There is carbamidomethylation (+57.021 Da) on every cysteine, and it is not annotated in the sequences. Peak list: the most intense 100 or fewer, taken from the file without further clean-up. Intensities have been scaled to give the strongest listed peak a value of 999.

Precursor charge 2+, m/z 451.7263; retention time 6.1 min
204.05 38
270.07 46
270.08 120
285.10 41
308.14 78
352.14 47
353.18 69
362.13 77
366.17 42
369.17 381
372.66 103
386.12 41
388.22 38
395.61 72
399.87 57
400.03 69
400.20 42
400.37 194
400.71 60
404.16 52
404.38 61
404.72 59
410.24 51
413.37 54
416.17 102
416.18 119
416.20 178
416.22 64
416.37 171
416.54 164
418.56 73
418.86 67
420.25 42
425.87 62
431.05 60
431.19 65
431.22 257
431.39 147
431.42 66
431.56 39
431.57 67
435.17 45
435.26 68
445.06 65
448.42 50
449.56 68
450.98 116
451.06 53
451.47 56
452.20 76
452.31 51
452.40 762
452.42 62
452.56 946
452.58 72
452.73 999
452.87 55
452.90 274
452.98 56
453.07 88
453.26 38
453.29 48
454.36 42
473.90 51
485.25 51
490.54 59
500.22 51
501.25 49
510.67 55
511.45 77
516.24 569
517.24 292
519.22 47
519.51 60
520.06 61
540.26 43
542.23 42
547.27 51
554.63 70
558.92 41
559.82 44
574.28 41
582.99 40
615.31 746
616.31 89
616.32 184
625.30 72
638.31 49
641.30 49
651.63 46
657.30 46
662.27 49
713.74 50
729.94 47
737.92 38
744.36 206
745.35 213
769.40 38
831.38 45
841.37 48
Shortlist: {"ASEVFHGR": "99%"}
Chemical formula: C39H59N13O12
Calculated monoisotopic mass: 901.4406 Da
Cleavages seen: 5 of 7
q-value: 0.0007
Stretches of unproven order: H6-R8
Fragment assignments: 369.17 = y3 +HGR, 516.24 = y4 +F, 615.31 = y5 +V, 308.14 = y5²⁺, 744.36 = y6 +E, 372.66 = y6²⁺, 831.38 = y7 +S, 416.20 = y7²⁺, 352.14 = y3-NH3, 270.08 = b3-H2O, 616.31 = y5+i

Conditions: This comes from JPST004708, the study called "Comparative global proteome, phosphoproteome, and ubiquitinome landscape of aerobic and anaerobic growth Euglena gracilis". Origin (species): Euglena gracilis. Sample conditions: strain: NIES-48; material: cells; treatment: aerobic; medium: nitrogen-free modified Cramer-Myers medium pH 3.5; extract: K-epsilon-GG ubiquitin remnant peptide enrichment; method: timsTOF HT, 60 min gradient, DDA. Enzyme: trypsin. Fragment m/z values are accurate only to about 0.5.